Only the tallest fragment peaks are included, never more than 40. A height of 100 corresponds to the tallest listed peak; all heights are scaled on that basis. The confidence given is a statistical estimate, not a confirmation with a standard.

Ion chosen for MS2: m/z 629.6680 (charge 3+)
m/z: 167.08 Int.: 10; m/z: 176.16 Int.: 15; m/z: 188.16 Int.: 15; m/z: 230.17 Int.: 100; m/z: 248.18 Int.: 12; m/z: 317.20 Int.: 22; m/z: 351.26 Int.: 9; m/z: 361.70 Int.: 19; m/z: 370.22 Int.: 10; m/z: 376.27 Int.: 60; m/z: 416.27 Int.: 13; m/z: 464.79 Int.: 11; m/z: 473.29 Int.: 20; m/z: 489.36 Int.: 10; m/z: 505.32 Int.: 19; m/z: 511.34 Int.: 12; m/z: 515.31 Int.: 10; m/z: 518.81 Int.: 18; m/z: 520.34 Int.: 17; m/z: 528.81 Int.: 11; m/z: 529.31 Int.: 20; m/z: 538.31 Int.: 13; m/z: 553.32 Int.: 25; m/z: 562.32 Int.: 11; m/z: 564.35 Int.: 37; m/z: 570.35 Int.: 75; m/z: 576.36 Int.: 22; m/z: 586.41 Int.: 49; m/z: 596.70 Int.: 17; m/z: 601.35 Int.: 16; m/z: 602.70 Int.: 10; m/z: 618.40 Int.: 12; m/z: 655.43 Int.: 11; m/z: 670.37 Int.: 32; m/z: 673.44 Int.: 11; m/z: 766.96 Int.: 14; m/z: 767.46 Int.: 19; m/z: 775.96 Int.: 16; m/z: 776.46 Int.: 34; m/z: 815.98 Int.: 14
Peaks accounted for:
230.17	whole tag
376.27	y1+
586.41	y3+
670.37	b5-H3PO4+
317.20	b1+
473.29	b3+
518.81	b8-H3PO4++
601.35	b4+
416.27	b2+
511.34	y7-H3PO4++
655.43	y4-H3PO4+
489.36	y2+
Candidate: (+229.16)-SVGQS(+79.97)PLRS(+79.97)PLK(+229.16)
Estimated confidence: almost certain
Also possible: none in contention
Modifications: a TMT 6/10/11-plex tag on the N-terminus, phosphorylation on S5, phosphorylation on S9 and a TMT 6/10/11-plex tag on K12; Chemical formula: C71[13C]8H139N19[15N]2O27P2; Protein: Bridge-like lipid transfer protein family member 1 (BLTP1, Q2LD37); Residues: 1297-1308

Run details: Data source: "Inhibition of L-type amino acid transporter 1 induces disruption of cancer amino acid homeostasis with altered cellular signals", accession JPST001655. Biological source: Homo sapiens. Sample conditions: material: biliary tract cancer cells; strain: KKU-213; time: 30 min; extract: Fe(III)-IMAC phosphopeptide enrichment. Proteins were cut into peptides with trypsin. The mass spectrometer was Q Exactive.